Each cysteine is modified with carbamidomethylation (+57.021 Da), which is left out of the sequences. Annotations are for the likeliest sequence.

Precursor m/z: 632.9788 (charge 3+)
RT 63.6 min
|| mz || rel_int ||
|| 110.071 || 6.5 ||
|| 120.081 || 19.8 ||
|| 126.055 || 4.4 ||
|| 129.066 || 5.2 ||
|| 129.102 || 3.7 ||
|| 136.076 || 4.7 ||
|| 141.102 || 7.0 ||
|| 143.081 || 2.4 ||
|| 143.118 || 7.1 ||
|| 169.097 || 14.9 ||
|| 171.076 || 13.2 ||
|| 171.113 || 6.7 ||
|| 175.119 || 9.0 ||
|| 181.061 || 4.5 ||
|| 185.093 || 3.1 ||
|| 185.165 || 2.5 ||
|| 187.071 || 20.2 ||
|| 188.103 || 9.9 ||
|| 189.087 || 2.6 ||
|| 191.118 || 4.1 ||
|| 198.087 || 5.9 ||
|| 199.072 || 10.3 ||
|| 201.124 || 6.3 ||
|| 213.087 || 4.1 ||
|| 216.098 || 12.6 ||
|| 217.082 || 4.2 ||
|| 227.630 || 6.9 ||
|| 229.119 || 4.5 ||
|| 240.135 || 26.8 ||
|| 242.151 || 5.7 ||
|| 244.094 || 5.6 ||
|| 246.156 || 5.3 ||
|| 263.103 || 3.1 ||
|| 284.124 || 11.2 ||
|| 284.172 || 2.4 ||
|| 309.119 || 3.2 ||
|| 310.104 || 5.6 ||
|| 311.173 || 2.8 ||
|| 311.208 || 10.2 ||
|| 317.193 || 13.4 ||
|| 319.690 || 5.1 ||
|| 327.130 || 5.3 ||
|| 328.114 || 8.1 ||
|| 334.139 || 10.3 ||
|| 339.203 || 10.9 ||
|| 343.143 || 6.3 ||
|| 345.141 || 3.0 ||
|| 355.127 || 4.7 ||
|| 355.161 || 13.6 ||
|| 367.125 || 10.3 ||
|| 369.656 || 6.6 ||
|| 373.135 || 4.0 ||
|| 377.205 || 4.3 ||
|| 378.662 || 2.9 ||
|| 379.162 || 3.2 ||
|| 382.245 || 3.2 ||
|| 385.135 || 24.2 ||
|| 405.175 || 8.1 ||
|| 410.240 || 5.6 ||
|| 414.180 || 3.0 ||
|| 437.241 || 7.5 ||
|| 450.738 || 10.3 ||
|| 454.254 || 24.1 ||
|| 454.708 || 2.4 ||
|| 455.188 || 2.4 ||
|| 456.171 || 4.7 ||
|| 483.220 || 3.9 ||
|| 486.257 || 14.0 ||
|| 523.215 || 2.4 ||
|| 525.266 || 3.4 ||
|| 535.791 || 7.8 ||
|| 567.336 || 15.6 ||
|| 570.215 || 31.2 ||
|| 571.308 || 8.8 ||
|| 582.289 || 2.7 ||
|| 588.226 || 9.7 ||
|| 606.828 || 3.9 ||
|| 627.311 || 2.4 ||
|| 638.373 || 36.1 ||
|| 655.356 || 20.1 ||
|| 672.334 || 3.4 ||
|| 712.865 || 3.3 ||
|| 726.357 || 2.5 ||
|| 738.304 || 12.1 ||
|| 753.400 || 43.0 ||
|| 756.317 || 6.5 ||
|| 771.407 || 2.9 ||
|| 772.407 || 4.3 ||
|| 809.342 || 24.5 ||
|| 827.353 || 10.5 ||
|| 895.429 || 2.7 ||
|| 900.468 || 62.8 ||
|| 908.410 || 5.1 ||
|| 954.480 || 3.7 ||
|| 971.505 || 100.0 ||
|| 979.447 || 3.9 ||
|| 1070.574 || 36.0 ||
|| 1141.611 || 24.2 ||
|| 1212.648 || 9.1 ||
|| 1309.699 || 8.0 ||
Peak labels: 175.119 y1, 246.156 y2, 317.193 y3, 454.254 y4, 227.630 y4^2, 567.336 y5, 284.172 y5^2, 638.373 y6, 319.690 y6^2, 753.400 y7, 377.205 y7^2, 900.468 y8, 450.738 y8^2, 971.505 y9, 486.257 y9^2, 1070.574 y10, 535.791 y10^2, 1141.611 y11, 571.308 y11^2, 1212.648 y12, 606.828 y12^2, 1309.699 y13, 655.356 y13^2, 712.865 y14^2, 216.098 b2, 345.141 b3, 588.226 b6, 756.317 b8, 827.353 b9, 954.480 y9-NH3, 198.087 b2-H2O, 199.072 b2-NH3, 327.130 b3-H2O, 328.114 b3-NH3, 385.135 b4-NH3, 455.188 b5-H2O, 456.171 b5-NH3, 570.215 b6-H2O, 738.304 b8-H2O, 809.342 b9-H2O, 908.410 b10-H2O, 979.447 b11-H2O, 188.103 a2, 129.066 internal GA, 141.102 internal PA-CO, 143.081 internal AA, 143.118 internal AV-CO, 169.097 internal PA, 171.113 internal AV, 185.093 internal DP-CO, 187.071 internal EG, 189.087 internal SE-CO, 213.087 internal DP, 217.082 internal SE, 240.135 internal PAA, 242.151 internal AAV, 244.094 internal GAD, 263.103 internal FD, 284.124 internal ADP, 334.139 internal AFD, 339.203 internal PAAV, 355.161 internal ADPA, 373.135 internal EGAD, 405.175 internal AFDA, 410.240 internal PAAVA, 110.071 H immonium, 120.081 F immonium
Proposed peptide: QSEGADPAAVAFDALHAAR
P(correct): 99%
Modifications: none
Chemical formula: C81H125N25O28
Monoisotopic mass: 1895.9126 Da
Mass error: +1.0 ppm
Species: Dehalobacter restrictus
Observed mass: 1895.915 Da
Residues the ladder does not order: Q1-S2, G4-A5

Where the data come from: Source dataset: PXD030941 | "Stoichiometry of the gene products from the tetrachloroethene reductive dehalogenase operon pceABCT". Sampled organism(s): Dehalobacter restrictus. Digestion protease: trypsin. Run on Orbitrap Exploris 480, fragmented with HCD.